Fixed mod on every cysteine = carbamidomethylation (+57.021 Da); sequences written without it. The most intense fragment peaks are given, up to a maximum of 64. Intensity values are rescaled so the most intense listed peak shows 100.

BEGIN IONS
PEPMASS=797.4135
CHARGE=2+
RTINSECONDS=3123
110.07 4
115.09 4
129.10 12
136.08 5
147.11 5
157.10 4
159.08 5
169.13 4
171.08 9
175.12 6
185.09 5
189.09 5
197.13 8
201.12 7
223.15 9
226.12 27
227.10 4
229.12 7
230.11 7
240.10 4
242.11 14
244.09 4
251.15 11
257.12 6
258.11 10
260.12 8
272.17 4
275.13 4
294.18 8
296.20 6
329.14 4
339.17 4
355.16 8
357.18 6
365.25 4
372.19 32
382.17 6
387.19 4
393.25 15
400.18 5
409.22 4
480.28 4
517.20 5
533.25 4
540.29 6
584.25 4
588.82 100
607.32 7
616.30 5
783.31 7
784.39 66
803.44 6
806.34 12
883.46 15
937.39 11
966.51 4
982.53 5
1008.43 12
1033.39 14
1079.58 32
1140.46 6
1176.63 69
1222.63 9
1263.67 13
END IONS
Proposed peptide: TSAASPPVVPSAEQPR
Conf.: confident
Molecular formula: C68H112N20O24; Theoretical neutral mass: 1592.8158 Da; Share of listed intensity explained: 66%; Bond coverage: 10 of 15; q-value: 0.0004
Peak annotations: int(SP-CO) (157.10); int(SA) (159.08); int(PV-CO) (169.13); b2-H2O (171.08); y1 (175.12); int(SP) (185.09); b2 (189.09); int(PV) (197.13); int(QP) (226.12); int(SAA) (230.11); int(EQ-H2O) (240.10); b3-H2O (242.11); int(EQ) (258.11); b3 (260.12); y2 (272.17); int(PPV) (294.18); int(PVV) (296.20); int(AEQ) (329.14); int(EQP) (355.16); int(PPVV) (393.25); b5-H2O (400.18); int(PVVPS) (480.28); y10++ (540.29); y11++ (588.82); y7 (784.39); y8 (883.46); y9 (982.53); y10 (1079.58); y11 (1176.63); y12 (1263.67)

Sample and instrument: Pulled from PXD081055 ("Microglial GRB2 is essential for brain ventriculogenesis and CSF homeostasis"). The sample originates from Mus musculus. Sample conditions: material: whole brain; genotype: wild type (Grb2 fl/fl control). Cleaved with trypsin. Instrument: Q Exactive Plus; fragmentation: HCD.